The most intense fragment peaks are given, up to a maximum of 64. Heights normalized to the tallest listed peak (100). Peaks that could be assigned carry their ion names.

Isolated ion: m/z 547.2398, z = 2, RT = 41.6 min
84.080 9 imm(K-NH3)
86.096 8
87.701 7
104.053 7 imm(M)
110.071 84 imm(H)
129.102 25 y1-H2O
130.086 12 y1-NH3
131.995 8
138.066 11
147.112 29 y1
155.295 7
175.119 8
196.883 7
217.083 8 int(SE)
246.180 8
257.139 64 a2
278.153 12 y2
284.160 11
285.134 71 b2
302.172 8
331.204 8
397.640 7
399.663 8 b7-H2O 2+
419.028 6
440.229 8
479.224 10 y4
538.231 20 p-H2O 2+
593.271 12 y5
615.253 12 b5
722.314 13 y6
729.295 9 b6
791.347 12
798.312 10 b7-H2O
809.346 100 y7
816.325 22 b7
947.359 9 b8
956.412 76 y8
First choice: HFSENNSMK
Confidence: firm
PTMs: none | Calculated monoisotopic mass: 1092.4658 Da | Backbone bonds with an ion: 8 of 8 | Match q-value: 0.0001 | Neutral mass: 1092.465 Da | Residues the ladder does not order: none

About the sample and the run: Experimental condition: organism: Saccharomyces cerevisiae. Proteolysis was carried out with trypsin. The peptide ions were fragmented by HCD.